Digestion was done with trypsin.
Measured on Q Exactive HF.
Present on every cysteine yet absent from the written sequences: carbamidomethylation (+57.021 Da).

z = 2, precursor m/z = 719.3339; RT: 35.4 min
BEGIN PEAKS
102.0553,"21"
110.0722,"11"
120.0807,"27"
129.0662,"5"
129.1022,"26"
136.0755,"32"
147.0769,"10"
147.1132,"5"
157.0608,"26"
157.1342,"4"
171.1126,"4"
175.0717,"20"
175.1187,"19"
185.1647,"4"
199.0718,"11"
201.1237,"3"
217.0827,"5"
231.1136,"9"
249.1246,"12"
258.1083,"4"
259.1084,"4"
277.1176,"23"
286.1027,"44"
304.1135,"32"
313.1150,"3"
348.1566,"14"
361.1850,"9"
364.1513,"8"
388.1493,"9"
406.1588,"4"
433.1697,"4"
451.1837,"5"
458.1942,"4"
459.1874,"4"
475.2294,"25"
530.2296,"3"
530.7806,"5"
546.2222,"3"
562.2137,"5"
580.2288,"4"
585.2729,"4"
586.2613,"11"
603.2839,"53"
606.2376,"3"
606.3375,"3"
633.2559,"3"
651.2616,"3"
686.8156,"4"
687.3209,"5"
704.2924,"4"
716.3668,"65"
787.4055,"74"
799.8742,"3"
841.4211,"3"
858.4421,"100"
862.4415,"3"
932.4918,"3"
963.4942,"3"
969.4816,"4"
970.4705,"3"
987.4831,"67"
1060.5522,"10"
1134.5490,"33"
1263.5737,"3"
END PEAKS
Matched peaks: y1 +R (175.1187); y3 +GE (361.1850); y4 +N (475.2294); y5 +Q (603.2839); y6 +I (716.3668); y7 +A (787.4055); y8 +A (858.4421); y9 +E (987.4831); y10 +F (1134.5490); b2 +SS (175.0717); b3 +E (304.1135); b4 +F (451.1837); b5 +E (580.2288); b6 +A (651.2616); y4-NH3 (458.1942); y5-H2O (585.2729); y5-NH3 (586.2613); y8-NH3 (841.4211); y9-H2O (969.4816); b2-H2O (157.0608); b3-H2O (286.1027); b4-H2O (433.1697); b5-H2O (562.2137); b6-H2O (633.2559); b7-H2O (704.2924); a2 (147.0769); internal-SE-H2O (199.0718); internal-SE (217.0827); internal-EF-CO (249.1246); internal-EF-H2O (259.1084); internal-EF (277.1176); internal-FEA (348.1566); internal-SEF (364.1513); internal-EFE-H2O (388.1493); internal-EFE (406.1588); immonium E (102.0553); immonium F (120.0807)
Match: SSEFEAAIQNGER
Posterior probability: 99%
Modified residues: none | Molecular formula: C59H92N18O24 | Neutral mass: 1436.653 Da
Likely also present: LVQHQPTQYPTSEELSIGK (3+), giving y1 (147.1132); b5 (606.3375); b8 (932.4918); y9 (963.4942); y10 (1060.5522)